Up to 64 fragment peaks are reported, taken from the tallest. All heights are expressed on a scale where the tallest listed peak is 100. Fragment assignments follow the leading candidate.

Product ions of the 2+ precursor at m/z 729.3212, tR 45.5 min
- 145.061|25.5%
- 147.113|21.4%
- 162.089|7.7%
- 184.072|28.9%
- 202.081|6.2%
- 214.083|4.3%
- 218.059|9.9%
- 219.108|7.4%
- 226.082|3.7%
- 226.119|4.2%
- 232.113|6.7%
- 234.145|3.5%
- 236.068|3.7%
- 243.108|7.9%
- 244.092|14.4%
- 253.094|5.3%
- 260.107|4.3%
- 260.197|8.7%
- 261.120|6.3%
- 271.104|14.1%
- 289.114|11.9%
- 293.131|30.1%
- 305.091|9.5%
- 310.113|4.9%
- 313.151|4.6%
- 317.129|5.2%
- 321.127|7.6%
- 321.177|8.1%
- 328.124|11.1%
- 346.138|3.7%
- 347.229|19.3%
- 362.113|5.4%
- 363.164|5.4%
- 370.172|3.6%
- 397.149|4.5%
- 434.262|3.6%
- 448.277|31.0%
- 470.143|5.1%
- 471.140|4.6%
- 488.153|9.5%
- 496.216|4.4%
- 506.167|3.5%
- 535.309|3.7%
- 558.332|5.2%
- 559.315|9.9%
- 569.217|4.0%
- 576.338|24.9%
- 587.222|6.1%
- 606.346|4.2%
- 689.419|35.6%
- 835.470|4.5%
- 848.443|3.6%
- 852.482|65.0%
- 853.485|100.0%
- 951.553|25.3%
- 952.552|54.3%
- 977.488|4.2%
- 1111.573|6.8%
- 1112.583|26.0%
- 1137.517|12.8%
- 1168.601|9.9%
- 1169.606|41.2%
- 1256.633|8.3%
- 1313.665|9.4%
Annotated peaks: 147.113 y1 | 162.089 a1 | 234.145 y2 | 293.131 a2 | 321.127 b2 | 321.177 y3 | 434.262 y4 | 535.309 y5 | 606.346 y6 | 848.443 y8 | 977.488 y9 | 1137.517 y10
Sequences that fit:
- (+26.02)-YMC(+57.02)ENQATISSK - 40%
Measured neutral mass: 1456.628 Da

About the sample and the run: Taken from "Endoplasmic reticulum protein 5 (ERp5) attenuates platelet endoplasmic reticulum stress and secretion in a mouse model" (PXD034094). The sample was obtained from Mus musculus. Sample details: genotype: wild type; material: platelet releasate; treatment: thrombin 0.5 U/ml; time: 5 min; sex: male. The proteins underwent trypsin digestion. The fragmentation method was HCD, and the measurements were made on Q Exactive HF.